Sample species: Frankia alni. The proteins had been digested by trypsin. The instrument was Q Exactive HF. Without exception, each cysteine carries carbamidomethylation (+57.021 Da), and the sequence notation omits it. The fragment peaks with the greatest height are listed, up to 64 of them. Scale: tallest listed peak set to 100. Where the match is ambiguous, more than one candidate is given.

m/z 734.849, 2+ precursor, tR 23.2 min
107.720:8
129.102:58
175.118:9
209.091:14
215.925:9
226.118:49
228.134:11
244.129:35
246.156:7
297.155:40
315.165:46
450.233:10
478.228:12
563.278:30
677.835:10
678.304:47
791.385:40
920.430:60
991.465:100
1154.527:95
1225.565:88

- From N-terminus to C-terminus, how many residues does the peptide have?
  13 residues in total.

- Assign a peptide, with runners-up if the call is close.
  DKAYAEIDTESAR
Est. probability: 0.99
Other contenders: n/a

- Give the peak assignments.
  991.465 [y9], 1154.527 [y10], 1225.565 [y11], 920.430 [y8], 226.118 [b2-H2O], 678.304 [b6], 315.165 [b3], 791.385 [b7], 297.155 [b3-H2O], 244.129 [b2], 563.278 [y5], 478.228 [b4], 450.233 [a4], 175.118 [y1], 246.156 [y2]

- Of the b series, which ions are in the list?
  b2, b3, b4, b6 and b7.

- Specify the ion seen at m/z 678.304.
  Peak at m/z 678.304, assigned b6: the first 6 residues (DKAYAE), charge 1+.